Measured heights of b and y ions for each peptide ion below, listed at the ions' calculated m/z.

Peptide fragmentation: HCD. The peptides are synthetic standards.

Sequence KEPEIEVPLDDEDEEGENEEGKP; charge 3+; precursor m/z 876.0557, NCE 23
{116.071, 54} "y1"
{244.166, 11} "y2"
{301.187, 18} "y3"
{430.230, 7} "y4"
{597.324, 14} "b5"
{673.315, 17} "y6"
{726.367, 22} "b6"
{755.351, 9} "b13^2+"
{819.873, 10} "b14^2+"
{825.435, 100} "b7"
{859.379, 34} "y8"
{884.394, 13} "b15^2+"
{901.366, 53} "y16^2+"
{988.422, 19} "y9"
{1035.572, 10} "b9"
{1232.491, 9} "y11"
{1256.048, 11} "b22^2+"
{1265.626, 7} "b11"

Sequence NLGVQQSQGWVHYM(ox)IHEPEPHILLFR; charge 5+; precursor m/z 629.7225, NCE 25
{175.119, 12} "y1"
{228.134, 100} "b2"
{285.156, 64} "b3"
{384.224, 18} "b4"
{448.279, 91} "y7^2+"
{512.283, 7} "b5"
{548.355, 13} "y4"
{561.327, 30} "y9^2+"
{604.315, 20} "y14^3+"
{640.341, 5} "b6"
{650.001, 20} "y15^3+"
{661.440, 12} "y5"
{675.320, 37} "b17^3+"
{683.024, 11} "y16^3+"
{727.373, 6} "b7"
{745.051, 11} "y17^3+"
{749.365, 7} "b13^2+"
{764.058, 48} "y18^3+"
{806.744, 17} "y19^3+"
{824.437, 14} "y13^2+"
{835.755, 57} "y20^3+"
{878.441, 34} "y21^3+"
{879.425, 18} "b15^2+"
{1012.476, 14} "b17^2+"

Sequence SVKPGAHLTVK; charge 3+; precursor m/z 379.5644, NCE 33
{147.113, 100} "y1"
{187.108, 14} "b2"
{246.181, 27} "y2"
{299.190, 8} "y5^2+"
{339.190, 21} "b7^2+"
{347.229, 19} "y3"
{411.745, 53} "y8^2+"
{446.256, 7} "b9^2+"
{460.313, 18} "y4"
{475.793, 11} "y9^2+"
{540.314, 11} "b6"
{597.372, 11} "y5"
{677.373, 13} "b7"
{725.430, 26} "y7"
{822.483, 26} "y8"

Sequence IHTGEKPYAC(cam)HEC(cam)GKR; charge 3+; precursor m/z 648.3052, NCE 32
{175.119, 13} "y1"
{251.150, 89} "b2"
{352.198, 12} "b3"
{520.266, 11} "y4"
{639.279, 43} "y10^2+"
{647.803, 9} "b11^2+"
{649.309, 45} "y5"
{703.327, 22} "y11^2+"
{786.368, 18} "y6"
{796.359, 34} "y13^2+"
{846.883, 100} "y14^2+"
{1017.435, 12} "y8"
{1277.551, 32} "y10"

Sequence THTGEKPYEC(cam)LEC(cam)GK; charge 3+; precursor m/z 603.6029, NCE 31
{147.113, 5} "y1"
{204.134, 10} "y2"
{239.114, 86} "b2"
{340.162, 11} "b3"
{364.165, 22} "y3"
{376.190, 2} "b7^2+"
{397.183, 1} "b4"
{457.722, 1} "b8^2+"
{493.208, 10} "y4"
{522.243, 1} "b9^2+"
{526.226, 6} "b5"
{578.244, 20} "y9^2+"
{602.259, 4} "b10^2+"
{606.292, 8} "y5"
{642.292, 15} "y10^2+"
{654.321, 5} "b6"
{658.801, 3} "b11^2+"
{706.813, 2} "y11^2+"
{723.322, 3} "b12^2+"
{735.324, 25} "y12^2+"
{766.322, 19} "y6"
{785.847, 100} "y13^2+"
{831.848, 1} "b14^2+"
{895.365, 17} "y7"
{1043.479, 1} "b9"
{1058.428, 10} "y8"
{1155.481, 46} "y9"
{1283.576, 2} "y10"

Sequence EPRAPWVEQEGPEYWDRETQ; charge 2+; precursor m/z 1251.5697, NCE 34
{147.076, 1} "y1"
{227.103, 1} "b2"
{248.124, 1} "y2"
{377.167, 1} "y3"
{383.204, 5} "b3"
{454.241, 3} "b4"
{533.268, 20} "y4"
{640.307, 1} "b11^2+"
{648.295, 2} "y5"
{737.373, 1} "b6"
{834.374, 2} "y6"
{836.441, 4} "b7"
{965.484, 3} "b8"
{997.437, 5} "y7"
{1024.953, 1} "y16^2+"
{1063.490, 2} "b17^2+"
{1093.542, 5} "b9"
{1126.480, 1} "y8"
{1128.011, 1} "b18^2+"
{1138.522, 5} "y18^2+"
{1178.535, 12} "b19^2+"
{1187.048, 100} "y19^2+"
{1222.585, 5} "b10"
{1223.533, 4} "y9"
{1279.607, 2} "b11"
{1280.554, 11} "y10"
{1376.659, 2} "b12"
{1409.597, 2} "y11"
{1505.702, 2} "b13"
{1537.655, 3} "y12"
{1666.698, 3} "y13"
{1668.765, 1} "b14"
{1765.766, 2} "y14"
{1951.846, 1} "y15"
{1969.871, 3} "b16"

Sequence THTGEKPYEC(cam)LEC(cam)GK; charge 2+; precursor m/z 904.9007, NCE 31
{204.134, 13} "y2"
{239.114, 100} "b2"
{340.162, 29} "b3"
{364.165, 45} "y3"
{493.208, 14} "y4"
{526.226, 22} "b5"
{606.292, 7} "y5"
{654.321, 17} "b6"
{723.322, 6} "b12^2+"
{766.322, 12} "y6"
{785.847, 17} "y13^2+"
{854.377, 5} "y14^2+"
{895.365, 5} "y7"
{1058.428, 5} "y8"
{1155.481, 64} "y9"
{1283.576, 7} "y10"
{1469.640, 15} "y12"
{1570.688, 7} "y13"

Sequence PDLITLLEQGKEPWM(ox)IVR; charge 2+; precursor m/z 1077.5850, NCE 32
{175.119, 20} "y1"
{213.087, 43} "b2"
{274.187, 6} "y2"
{326.171, 100} "b3"
{387.271, 7} "y3"
{439.255, 33} "b4"
{534.307, 4} "y4"
{540.303, 32} "b5"
{653.387, 32} "b6"
{694.853, 2} "y11^2+"
{720.386, 2} "y5"
{751.395, 3} "y12^2+"
{766.471, 17} "b7"
{817.439, 39} "y6"
{858.461, 15} "y14^2+"
{895.513, 10} "b8"
{915.003, 5} "y15^2+"
{946.482, 18} "y7"
{971.545, 8} "y16^2+"
{1023.572, 6} "b9"
{1074.576, 9} "y8"
{1080.594, 2} "b10"
{1131.598, 29} "y9"
{1208.688, 4} "b11"
{1259.656, 26} "y10"
{1337.731, 18} "b12"
{1388.699, 35} "y11"
{1501.783, 23} "y12"
{1614.867, 8} "y13"
{1715.915, 15} "y14"

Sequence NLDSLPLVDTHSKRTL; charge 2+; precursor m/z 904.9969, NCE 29
{132.102, 2} "y1"
{228.134, 34} "b2"
{343.161, 12} "b3"
{389.251, 7} "y3"
{430.193, 31} "b4"
{528.793, 3} "y9^2+"
{543.277, 8} "b5"
{604.378, 6} "y5"
{633.862, 53} "y11^2+"
{690.404, 5} "y12^2+"
{733.920, 14} "y13^2+"
{741.437, 5} "y6"
{788.926, 3} "b14^2+"
{791.433, 15} "y14^2+"
{842.484, 21} "y7"
{847.975, 7} "y15^2+"
{957.511, 17} "y8"
{1056.580, 10} "y9"
{1169.664, 4} "y10"
{1266.716, 100} "y11"
{1379.801, 4} "y12"
{1420.743, 3} "b13"
{1466.833, 5} "y13"
{1581.859, 8} "y14"

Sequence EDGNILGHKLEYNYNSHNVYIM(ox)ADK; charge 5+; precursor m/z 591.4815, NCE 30
{147.113, 32} "y1"
{167.092, 8} "y3^2+"
{245.077, 6} "b2"
{262.140, 27} "y2"
{297.152, 8} "y5^2+"
{333.177, 51} "y3"
{416.141, 10} "b4"
{480.212, 100} "y4"
{495.244, 4} "b13^3+"
{529.225, 5} "b5"
{553.769, 13} "y9^2+"
{593.296, 49} "y5"
{597.285, 18} "y10^2+"
{603.809, 7} "b11^2+"
{642.309, 6} "b6"
{654.306, 30} "y11^2+"
{685.341, 13} "b12^2+"
{733.347, 22} "b19^3+"
{735.838, 24} "y12^2+"
{756.360, 32} "y6"
{771.364, 27} "y19^3+"
{792.859, 7} "y13^2+"
{809.058, 11} "y20^3+"
{855.428, 7} "y7"
{969.471, 16} "y8"
{995.454, 7} "y16^2+"